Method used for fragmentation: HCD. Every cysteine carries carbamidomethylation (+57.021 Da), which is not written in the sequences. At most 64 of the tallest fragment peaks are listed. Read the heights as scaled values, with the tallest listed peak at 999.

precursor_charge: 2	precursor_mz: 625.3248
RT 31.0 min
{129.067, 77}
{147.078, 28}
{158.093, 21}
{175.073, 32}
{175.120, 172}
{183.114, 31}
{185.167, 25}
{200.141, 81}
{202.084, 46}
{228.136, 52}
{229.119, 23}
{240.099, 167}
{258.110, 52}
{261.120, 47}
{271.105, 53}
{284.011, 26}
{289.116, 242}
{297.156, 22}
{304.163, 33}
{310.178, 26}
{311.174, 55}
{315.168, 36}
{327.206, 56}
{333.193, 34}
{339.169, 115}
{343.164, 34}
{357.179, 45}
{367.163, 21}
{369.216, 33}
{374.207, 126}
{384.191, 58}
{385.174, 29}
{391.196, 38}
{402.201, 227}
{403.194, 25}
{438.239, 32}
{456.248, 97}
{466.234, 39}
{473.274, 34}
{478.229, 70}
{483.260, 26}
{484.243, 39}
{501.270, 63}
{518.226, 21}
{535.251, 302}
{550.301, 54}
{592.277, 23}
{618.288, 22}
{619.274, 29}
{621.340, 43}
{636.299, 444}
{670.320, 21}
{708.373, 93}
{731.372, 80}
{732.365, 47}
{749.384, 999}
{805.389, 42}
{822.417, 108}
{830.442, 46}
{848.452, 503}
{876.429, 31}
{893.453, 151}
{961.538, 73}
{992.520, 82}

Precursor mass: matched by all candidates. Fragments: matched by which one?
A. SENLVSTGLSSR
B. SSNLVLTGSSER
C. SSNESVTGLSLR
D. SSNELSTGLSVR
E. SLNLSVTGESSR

B: SSNLVLTGSSER. In terms of matched b and y ions, the counts are 1 for A, 13 for B, 4 for C, 4 for D and 5 for E.

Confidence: confident
Ions assigned: a2 at 147.078, y1-NH3 at 158.093, b2 at 175.073, y1 at 175.120, int(NL-CO) at 200.141, int(SN) at 202.084, int(NL) at 228.136, a3 at 261.120, b3-H2O at 271.105, b3 at 289.116, int(SNL-H2O) at 297.156, y2 at 304.163, int(SNL) at 315.168, int(NLV) at 327.206, a4 at 374.207, b4-H2O at 384.191, b4-NH3 at 385.174, y3 at 391.196, b4 at 402.201, a5 at 473.274, y4 at 478.229, b5-H2O at 483.260, b5-NH3 at 484.243, b5 at 501.270, y5-NH3 at 518.226, y5 at 535.251, y6-H2O at 618.288, y6-NH3 at 619.274, y6 at 636.299, y7-H2O at 731.372, y7 at 749.384, y8-H2O at 830.442, y8 at 848.452, y9 at 961.538